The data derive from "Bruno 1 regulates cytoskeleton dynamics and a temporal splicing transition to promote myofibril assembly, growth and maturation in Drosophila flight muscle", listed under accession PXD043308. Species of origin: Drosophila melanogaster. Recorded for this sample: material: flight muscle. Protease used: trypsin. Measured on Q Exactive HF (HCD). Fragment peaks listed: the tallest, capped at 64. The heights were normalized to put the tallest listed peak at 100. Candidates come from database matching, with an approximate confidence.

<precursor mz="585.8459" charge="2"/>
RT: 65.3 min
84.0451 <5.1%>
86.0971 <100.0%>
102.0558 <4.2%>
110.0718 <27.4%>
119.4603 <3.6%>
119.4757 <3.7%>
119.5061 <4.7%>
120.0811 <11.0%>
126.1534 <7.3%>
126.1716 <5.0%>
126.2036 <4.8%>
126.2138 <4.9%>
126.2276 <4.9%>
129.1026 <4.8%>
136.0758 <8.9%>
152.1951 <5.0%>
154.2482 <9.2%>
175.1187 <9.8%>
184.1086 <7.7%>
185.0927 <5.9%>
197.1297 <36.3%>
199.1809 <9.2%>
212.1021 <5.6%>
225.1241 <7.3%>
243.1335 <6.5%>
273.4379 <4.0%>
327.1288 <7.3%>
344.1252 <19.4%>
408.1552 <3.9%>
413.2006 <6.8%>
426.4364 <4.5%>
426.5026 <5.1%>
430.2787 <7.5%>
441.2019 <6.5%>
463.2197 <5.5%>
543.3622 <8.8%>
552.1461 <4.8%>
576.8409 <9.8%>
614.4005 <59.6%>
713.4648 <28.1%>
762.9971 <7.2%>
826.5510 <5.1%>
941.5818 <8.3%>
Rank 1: QTDLVALLAAR
Estimated confidence: confident
PTMs: none
Elemental formula: C51H91N15O16
Calculated mass: 1169.6768 Da
Share of listed intensity explained: 52%
Matched peaks: {"Imm-L/I": 86.0971, "y6+": 614.4005, "y7+": 713.4648, "y1+": 175.1187, "precursor-H2O++": 576.8409, "y5+": 543.3622, "y9+": 941.5818, "y4+": 430.2787, "b3-H2O+": 327.1288, "b4-NH3+": 441.2019, "b2-H2O+": 212.1021, "Imm-Q-NH3": 84.0451, "y8+": 826.5510}